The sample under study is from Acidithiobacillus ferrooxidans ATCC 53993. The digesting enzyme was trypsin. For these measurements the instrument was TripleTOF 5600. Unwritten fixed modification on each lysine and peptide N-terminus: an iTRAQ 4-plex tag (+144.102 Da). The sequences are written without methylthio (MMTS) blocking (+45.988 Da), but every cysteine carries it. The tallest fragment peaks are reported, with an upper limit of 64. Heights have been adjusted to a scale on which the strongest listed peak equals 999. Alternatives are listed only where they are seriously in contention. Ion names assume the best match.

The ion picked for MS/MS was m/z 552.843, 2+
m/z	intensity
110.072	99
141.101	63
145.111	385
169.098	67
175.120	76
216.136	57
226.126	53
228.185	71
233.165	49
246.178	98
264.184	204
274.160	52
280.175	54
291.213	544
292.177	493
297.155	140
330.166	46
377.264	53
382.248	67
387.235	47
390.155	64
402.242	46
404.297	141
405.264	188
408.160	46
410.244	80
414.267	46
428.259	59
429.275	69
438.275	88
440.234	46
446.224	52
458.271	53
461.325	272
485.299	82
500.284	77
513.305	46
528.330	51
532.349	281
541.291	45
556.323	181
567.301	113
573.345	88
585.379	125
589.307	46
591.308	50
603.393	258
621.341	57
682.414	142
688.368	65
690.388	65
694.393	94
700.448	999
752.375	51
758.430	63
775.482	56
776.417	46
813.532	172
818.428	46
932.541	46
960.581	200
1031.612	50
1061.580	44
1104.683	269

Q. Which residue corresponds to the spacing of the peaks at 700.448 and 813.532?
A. For a gap of 113.084, the match is leucine or isoleucine (L/I), with residue mass 113.084.

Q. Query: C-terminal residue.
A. Lysine, written K.

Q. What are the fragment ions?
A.
291.213  y1 +K
404.297  y2 +L
461.325  y3 +G
532.349  y4 +A
603.393  y5 +A
700.448  y6 +P
813.532  y7 +I
292.177  b1 +F
405.264  b2 +I
573.345  b4 +PA
264.184  a1
377.264  a2
141.101  PA-CO internal
169.098  PA internal
297.155  PAAG internal

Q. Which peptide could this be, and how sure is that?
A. FIPAAGLK, 90%